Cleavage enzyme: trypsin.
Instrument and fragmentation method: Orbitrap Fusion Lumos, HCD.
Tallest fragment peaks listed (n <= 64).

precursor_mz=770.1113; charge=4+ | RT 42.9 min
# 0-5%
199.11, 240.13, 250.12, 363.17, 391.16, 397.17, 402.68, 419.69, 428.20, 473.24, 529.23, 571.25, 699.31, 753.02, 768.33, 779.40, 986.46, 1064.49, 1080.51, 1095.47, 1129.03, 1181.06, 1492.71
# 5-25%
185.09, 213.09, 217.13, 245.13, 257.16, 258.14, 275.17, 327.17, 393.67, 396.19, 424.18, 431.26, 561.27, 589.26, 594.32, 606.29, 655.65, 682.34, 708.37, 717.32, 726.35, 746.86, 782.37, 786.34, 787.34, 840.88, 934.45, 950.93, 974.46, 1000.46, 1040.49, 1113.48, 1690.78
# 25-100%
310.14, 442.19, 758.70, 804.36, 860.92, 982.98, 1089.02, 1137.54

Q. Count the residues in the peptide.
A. The peptide has 29 residues.

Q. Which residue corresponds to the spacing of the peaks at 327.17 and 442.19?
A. It works out to 115.02, which fits aspartate (D) (residue mass 115.03).

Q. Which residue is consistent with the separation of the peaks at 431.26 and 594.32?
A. Difference 163.06, in line with tyrosine (Y) (residue mass 163.06).

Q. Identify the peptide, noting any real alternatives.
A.
- PTGADFQSPPDPFIDEGARDNAANYGVQK (secure)

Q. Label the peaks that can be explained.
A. 275.17 (y2); 431.26 (y4); 594.32 (y5); 708.37 (y6); 779.40 (y7); 682.34 (y13^2); 1492.71 (y14); 746.86 (y14^2); 860.92 (y16^2); 934.45 (y17^2); 982.98 (y18^2); 655.65 (y18^3); 1040.49 (y19^2); 1089.02 (y20^2); 726.35 (y20^3); 1137.54 (y21^2); 758.70 (y21^3); 1181.06 (y22^2); 199.11 (b2); 327.17 (b4); 442.19 (b5); 589.26 (b6); 717.32 (b7); 1113.48 (b11); 257.16 (y2-H2O); 258.14 (y2-NH3); 974.46 (y18-NH3^2); 1080.51 (y20-NH3^2); 1129.03 (y21-NH3^2); 424.18 (b5-H2O); 571.25 (b6-H2O); 699.31 (b7-H2O); 786.34 (b8-H2O); 1095.47 (b11-H2O); 561.27 (a6); 185.09 (internal SP); 213.09 (internal PD); 217.13 (internal PF-CO); 245.13 (internal PF); 310.14 (internal PPD); 363.17 (internal FQS); 391.16 (internal DFQ); 397.17 (internal SPPD); 473.24 (internal DPFI)

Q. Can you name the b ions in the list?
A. b2, b4, b5, b6, b7 and b11.